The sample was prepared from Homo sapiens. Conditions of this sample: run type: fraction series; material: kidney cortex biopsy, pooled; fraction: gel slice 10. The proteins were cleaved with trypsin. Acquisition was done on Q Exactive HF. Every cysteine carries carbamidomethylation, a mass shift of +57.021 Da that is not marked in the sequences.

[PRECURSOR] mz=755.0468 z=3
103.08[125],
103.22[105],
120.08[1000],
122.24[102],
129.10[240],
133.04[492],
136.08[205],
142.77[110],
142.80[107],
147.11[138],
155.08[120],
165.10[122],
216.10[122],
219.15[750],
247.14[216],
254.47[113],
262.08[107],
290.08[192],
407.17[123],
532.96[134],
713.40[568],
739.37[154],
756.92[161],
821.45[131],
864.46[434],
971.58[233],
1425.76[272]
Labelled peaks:
147.11 → y1 +K
971.58 → y9
713.40 → y13^2+
756.92 → y14^2+ +S
864.46 → y17^2+ +SGA
247.14 → b2 +VF
407.17 → b3 +C
129.10 → y1-H2O
219.15 → a2
216.10 → internal SGA
290.08 → internal CE
120.08 → Imm-F
133.04 → Imm-C(cam)
Rank 1: VFCESGASPEEVADKVLNAIK
Reliability: fairly confident, 90%
Mods: only the fixed ones
Elemental formula: C98H159N25O34S
Calculated mass: 2262.1202 Da
Error: -0.7 ppm
Matched intensity: 71%
Bond coverage: 7 of 20
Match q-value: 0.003
Protein: Threonine synthase-like 1 (THNSL1, Q8IYQ7)
Observed mass: 2262.119 Da